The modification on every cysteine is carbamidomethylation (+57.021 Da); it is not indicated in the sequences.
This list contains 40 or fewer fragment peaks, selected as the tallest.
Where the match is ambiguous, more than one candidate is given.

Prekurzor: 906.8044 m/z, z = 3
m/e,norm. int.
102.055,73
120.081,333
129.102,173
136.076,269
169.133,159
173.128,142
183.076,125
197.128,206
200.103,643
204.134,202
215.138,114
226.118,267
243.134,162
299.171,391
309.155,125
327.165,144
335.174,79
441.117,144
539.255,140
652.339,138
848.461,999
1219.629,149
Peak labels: 539.255 = y4 | 652.339 = y5 | 848.461 = y7 | 1219.629 = y10 | 200.103 = b2 | 299.171 = b3 | 183.076 = b2-NH3 | 169.133 = int. PV-CO | 197.128 = int. PV | 215.138 = int. EL-CO | 243.134 = int. EL | 102.055 = immonium E | 120.081 = immonium F | 136.076 = immonium Y
Assignment: AQVVFEDLNQELLEELPVLYNSR, probability 0.90
Modified residues: none; Precursor error: +0.1 ppm; Order not shown by the fragments: A1-Q2, V4-L13, E14-L16, P17-V18, Y20-R23

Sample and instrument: Biological source: Rattus norvegicus. Sample details: method: nanoLC-MS/MS, data-dependent acquisition, label-free. The enzyme used for digestion was trypsin.